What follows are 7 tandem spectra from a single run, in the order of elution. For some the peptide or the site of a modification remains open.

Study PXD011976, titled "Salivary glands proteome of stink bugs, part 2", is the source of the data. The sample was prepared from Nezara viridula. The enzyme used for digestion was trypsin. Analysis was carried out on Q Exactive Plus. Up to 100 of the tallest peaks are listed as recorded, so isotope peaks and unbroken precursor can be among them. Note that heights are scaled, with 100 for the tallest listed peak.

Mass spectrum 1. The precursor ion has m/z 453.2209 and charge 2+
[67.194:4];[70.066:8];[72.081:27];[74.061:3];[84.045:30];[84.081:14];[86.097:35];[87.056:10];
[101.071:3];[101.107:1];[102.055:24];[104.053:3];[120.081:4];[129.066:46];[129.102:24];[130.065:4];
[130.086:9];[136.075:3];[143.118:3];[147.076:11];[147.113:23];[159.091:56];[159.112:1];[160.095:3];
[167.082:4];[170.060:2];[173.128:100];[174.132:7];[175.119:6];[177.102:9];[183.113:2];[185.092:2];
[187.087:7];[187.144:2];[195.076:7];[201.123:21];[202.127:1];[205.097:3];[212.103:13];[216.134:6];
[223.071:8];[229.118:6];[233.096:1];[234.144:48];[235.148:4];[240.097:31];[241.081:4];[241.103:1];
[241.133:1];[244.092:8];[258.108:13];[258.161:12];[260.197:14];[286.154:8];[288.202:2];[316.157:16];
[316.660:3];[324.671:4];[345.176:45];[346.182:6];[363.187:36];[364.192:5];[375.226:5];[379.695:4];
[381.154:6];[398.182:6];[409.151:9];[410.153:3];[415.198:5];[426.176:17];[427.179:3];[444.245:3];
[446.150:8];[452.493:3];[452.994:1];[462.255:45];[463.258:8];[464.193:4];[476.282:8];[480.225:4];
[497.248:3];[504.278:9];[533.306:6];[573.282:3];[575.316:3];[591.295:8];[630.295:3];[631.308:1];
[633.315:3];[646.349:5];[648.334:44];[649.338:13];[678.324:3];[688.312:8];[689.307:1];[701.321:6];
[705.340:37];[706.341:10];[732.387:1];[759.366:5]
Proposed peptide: QEREESK
Assignment confidence: 45%
Interpreted peaks: [(84.045, "imm(E-H2O)"), (84.081, "imm(K-NH3)"), (101.071, "a1"), (101.107, "imm(K)"), (102.055, "imm(E)"), (129.102, "y1-H2O"), (130.086, "y1-NH3"), (147.113, "y1"), (216.134, "y2-H2O"), (234.144, "y2"), (235.148, "y2 M+1"), (240.097, "b2-H2O"), (241.081, "b2-NH3"), (241.103, "b2-H2O M+1"), (258.108, "b2"), (316.157, "y5-NH3²⁺"), (316.660, "y5-NH3²⁺ M+1"), (324.671, "y5²⁺"), (345.176, "y3-H2O"), (346.182, "y3-H2O M+1"), (363.187, "y3"), (364.192, "y3 M+1"), (631.308, "y5-NH3"), (648.334, "y5"), (649.338, "y5 M+1"), (759.366, "y6-H2O")]

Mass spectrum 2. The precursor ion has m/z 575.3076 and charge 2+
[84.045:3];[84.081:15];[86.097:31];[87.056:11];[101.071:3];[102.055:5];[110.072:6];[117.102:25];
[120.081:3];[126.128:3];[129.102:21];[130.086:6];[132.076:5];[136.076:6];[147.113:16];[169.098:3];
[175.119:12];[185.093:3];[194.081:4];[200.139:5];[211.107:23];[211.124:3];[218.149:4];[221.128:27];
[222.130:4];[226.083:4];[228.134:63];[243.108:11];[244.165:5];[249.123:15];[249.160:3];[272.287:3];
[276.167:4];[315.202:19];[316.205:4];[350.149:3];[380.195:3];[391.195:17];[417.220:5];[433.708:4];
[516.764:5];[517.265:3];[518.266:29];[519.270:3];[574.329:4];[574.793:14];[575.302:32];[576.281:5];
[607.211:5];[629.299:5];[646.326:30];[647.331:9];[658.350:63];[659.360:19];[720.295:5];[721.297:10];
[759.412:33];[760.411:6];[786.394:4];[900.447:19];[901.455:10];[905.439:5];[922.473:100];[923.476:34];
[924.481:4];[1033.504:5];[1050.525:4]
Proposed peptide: none found

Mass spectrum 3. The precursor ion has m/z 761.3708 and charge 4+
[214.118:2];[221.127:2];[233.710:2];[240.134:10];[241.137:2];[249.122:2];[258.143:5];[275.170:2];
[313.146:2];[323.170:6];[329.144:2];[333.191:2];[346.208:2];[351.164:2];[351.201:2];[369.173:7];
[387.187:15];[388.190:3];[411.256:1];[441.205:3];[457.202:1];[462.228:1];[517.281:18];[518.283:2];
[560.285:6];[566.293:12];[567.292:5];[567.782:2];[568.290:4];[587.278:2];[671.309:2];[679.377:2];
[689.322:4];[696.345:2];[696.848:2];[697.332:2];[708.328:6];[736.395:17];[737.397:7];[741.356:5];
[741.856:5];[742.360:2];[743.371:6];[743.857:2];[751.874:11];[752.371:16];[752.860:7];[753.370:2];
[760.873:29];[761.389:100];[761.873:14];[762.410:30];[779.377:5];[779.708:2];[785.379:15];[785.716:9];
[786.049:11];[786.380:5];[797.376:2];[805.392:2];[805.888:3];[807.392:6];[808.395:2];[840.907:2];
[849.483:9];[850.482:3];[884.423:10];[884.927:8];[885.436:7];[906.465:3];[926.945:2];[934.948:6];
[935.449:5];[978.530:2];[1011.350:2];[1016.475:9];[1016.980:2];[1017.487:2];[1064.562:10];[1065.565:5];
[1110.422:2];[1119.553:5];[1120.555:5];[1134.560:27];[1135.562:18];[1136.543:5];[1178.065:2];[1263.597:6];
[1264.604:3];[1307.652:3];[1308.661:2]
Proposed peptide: FTPSQGAPPQYTSAQAQYPHHNSVSVSR
Assignment confidence: 90%
PTMs: none; Source protein: Protein alan shepard (NEZAVI_LOCUS13573, A0A9P0MUB5); Protein's organism: Nezara viridula
Interpreted peaks: [(221.127, "a2"), (249.122, "b2"), (313.146, "int. PSQ"), (323.170, "int. PPQ"), (441.205, "int. PSQGA"), (560.285, "y10²⁺"), (587.278, "int. PPQYT"), (671.309, "b7-H2O"), (689.322, "b7"), (696.848, "y12-H2O²⁺"), (697.332, "y12-NH3²⁺"), (741.356, "y13²⁺"), (741.856, "y13²⁺ M+1"), (742.360, "y13²⁺ M+2"), (785.379, "y21³⁺"), (785.716, "y21³⁺ M+1"), (786.049, "y21³⁺ M+2"), (786.380, "y21³⁺ M+3"), (805.392, "y14²⁺"), (805.888, "y14²⁺ M+1"), (840.907, "y15²⁺"), (884.423, "y16²⁺"), (884.927, "y16²⁺ M+1"), (885.436, "y16²⁺ M+2"), (934.948, "y17²⁺"), (935.449, "y17²⁺ M+1"), (1016.475, "y18²⁺"), (1016.980, "y18²⁺ M+1"), (1017.487, "y18²⁺ M+2"), (1119.553, "y10"), (1120.555, "y10 M+1")]

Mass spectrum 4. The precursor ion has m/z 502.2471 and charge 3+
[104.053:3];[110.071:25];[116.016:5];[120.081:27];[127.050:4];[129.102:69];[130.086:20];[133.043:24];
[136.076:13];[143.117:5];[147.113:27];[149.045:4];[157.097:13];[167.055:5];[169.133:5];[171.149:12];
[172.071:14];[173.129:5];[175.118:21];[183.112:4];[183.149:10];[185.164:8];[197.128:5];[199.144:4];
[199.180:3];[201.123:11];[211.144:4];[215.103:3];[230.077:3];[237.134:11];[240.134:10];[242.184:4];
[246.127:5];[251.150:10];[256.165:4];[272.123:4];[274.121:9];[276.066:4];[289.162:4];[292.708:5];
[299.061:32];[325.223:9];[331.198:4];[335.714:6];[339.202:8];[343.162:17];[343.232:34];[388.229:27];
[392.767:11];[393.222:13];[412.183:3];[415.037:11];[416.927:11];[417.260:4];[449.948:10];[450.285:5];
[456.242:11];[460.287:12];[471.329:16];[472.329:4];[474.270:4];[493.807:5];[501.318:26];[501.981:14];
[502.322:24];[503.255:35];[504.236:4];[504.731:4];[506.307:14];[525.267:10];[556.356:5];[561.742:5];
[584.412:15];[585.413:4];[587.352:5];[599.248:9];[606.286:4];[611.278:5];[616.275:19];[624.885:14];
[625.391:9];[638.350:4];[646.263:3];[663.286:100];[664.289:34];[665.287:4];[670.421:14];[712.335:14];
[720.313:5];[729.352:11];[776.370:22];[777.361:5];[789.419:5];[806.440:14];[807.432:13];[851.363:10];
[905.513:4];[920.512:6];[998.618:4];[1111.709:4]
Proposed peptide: LDNLC[Carbamidomethyl]IIC[Carbamidomethyl]DVNR
Assignment confidence: 98%
PTMs: carbamidomethylation on C5 and carbamidomethylation on C8; Source protein: transketolase (NEZAVI_LOCUS4462, A0A9P0EC84); Protein's organism: Nezara viridula
Interpreted peaks: [(133.043, "imm(C(cam))"), (175.118, "y1"), (201.123, "a2"), (289.162, "y2"), (343.162, "b3"), (388.229, "y3"), (456.242, "b4"), (599.248, "b5-NH3"), (616.275, "b5"), (646.263, "y5-NH3"), (663.286, "y5"), (664.289, "y5 M+1"), (665.287, "y5 M+2"), (712.335, "b6-NH3"), (729.352, "b6"), (776.370, "y6")]
Probable second peptide in the scan: GVVHIVDSLIKPVK, charge 3, m/z 501.98; its peaks: y1 147.113, b2 157.097, b3 256.165, y3 343.232, b4 393.222, y4 471.329, b5 506.307, y5 584.412, b8 807.432, b9 920.512, y9 998.618, y10 1111.709

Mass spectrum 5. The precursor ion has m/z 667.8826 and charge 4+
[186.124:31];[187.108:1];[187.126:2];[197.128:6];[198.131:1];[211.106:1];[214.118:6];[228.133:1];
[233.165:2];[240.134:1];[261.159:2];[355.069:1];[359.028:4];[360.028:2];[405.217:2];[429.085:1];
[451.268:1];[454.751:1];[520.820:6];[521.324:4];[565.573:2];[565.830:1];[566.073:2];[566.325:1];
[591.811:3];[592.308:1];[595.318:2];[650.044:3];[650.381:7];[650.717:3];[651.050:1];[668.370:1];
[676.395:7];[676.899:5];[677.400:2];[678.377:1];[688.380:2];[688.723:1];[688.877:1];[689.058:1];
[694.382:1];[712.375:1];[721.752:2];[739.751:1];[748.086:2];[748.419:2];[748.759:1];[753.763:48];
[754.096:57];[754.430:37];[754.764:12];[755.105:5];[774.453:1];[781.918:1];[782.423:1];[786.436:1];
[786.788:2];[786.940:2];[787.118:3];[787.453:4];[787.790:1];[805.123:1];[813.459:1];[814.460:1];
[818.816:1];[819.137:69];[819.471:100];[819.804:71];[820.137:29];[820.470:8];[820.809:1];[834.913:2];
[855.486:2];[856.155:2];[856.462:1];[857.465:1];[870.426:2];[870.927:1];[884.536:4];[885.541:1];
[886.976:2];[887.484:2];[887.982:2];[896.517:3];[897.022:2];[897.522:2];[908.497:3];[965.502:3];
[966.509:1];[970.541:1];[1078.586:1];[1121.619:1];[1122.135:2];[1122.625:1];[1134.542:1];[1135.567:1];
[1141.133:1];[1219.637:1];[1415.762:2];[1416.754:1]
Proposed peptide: NVPVPVDRPFPVPVDRPVAVPVFR
Assignment confidence: 90%
PTMs: none; Source protein: Uncharacterized protein (NEZAVI_LOCUS2999, A0A9P0EE33); Protein's organism: Nezara viridula
Interpreted peaks: [(186.124, "a2"), (187.126, "a2 M+1"), (197.128, "int. VP"), (198.131, "int. VP M+1"), (214.118, "b2"), (451.268, "y12³⁺"), (520.820, "y9²⁺"), (521.324, "y9²⁺ M+1"), (650.044, "y17³⁺"), (650.381, "y17³⁺ M+1"), (650.717, "y17³⁺ M+2"), (651.050, "y17³⁺ M+3"), (676.395, "y12²⁺"), (676.899, "y12²⁺ M+1"), (677.400, "y12²⁺ M+2"), (712.375, "int. PVDRPF"), (753.763, "y20³⁺"), (754.096, "y20³⁺ M+1"), (754.430, "y20³⁺ M+2"), (754.764, "y20³⁺ M+3"), (774.453, "y14²⁺"), (786.788, "y21³⁺"), (787.118, "y21³⁺ M+1"), (787.453, "y21³⁺ M+2"), (787.790, "y21³⁺ M+3"), (819.137, "y22³⁺"), (819.471, "y22³⁺ M+1"), (819.804, "y22³⁺ M+2"), (820.137, "y22³⁺ M+3"), (884.536, "y8"), (885.541, "y8 M+1"), (896.517, "y16²⁺"), (897.022, "y16²⁺ M+1"), (897.522, "y16²⁺ M+2"), (1121.619, "b10"), (1122.625, "b10 M+1")]

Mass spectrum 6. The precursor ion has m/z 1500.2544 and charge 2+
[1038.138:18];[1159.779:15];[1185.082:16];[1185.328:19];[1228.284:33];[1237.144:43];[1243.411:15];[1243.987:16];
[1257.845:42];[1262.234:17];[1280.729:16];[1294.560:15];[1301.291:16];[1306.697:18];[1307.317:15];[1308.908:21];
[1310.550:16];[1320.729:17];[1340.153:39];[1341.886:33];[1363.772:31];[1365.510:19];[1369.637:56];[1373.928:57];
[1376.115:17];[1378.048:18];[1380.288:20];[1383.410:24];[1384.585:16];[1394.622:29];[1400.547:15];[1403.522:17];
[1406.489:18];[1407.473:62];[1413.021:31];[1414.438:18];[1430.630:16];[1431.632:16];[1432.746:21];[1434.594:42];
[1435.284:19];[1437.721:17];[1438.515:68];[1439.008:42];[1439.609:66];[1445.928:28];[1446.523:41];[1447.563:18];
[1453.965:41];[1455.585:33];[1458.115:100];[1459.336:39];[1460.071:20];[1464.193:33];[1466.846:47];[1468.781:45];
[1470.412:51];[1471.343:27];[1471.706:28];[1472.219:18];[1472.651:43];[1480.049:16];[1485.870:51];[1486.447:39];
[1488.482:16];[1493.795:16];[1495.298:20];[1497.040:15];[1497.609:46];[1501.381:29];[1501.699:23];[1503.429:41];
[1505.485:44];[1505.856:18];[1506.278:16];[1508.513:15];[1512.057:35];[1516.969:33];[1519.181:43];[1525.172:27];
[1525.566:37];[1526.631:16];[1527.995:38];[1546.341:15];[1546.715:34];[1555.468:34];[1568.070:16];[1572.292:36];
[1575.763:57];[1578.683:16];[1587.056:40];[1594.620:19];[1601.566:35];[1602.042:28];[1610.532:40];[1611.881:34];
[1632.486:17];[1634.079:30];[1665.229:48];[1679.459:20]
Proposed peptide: no confident match

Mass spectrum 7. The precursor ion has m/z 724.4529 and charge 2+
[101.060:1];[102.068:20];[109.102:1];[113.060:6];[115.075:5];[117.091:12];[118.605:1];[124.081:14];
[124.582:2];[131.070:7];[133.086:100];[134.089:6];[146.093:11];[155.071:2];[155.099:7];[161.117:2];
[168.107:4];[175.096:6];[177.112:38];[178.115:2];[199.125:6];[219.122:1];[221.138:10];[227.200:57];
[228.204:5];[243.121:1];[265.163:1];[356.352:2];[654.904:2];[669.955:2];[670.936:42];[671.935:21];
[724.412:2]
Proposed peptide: unassigned